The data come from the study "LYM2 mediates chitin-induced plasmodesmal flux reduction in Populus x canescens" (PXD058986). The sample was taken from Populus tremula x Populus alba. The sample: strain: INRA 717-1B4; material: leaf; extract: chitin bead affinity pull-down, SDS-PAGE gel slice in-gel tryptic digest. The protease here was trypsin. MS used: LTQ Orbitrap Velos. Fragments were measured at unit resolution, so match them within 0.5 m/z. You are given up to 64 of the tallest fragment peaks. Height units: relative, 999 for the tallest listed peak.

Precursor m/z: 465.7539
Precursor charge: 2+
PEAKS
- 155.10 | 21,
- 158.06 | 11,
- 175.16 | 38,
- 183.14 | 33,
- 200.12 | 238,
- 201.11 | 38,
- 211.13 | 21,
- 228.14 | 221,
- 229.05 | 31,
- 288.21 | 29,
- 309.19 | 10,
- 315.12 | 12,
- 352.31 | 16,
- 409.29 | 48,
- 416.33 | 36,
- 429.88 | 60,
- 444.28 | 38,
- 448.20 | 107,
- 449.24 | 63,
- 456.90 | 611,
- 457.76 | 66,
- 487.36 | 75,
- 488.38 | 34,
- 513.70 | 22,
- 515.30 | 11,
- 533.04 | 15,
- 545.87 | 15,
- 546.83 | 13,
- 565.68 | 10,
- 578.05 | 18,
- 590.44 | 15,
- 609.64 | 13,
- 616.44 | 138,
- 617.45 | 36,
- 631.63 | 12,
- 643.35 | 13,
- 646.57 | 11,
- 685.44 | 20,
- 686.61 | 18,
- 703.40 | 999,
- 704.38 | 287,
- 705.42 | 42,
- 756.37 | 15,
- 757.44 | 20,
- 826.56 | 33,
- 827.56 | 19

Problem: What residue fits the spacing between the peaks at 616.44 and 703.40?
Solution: The interval measures 86.96 and matches serine (S), residue mass 87.03.

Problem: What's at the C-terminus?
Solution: Arginine, i.e. R.

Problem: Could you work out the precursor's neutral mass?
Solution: That works out to 929.493 Da: (m/z − 1.00728) × 2.

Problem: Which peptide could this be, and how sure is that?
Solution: KVSTAPDGR, almost certain, 98%

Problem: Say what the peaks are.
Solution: 175.16: y1, 200.12: a2 or b4-17^2+, 211.13: b2-17, 228.14: b2, 416.33: b4, 444.28: y4, 456.90: p-18^2+, 487.36: b5, 616.44: y6, 617.45: y6 isotope, 685.44: y7-18, 703.40: y7, 704.38: y7 isotope

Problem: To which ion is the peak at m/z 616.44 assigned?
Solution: The peak at m/z 616.44 is assigned to y6, which represents the last 6 residues (TAPDGR), charge 1+.

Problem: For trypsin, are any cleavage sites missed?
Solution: Missed cleavage count: 1; located after K1.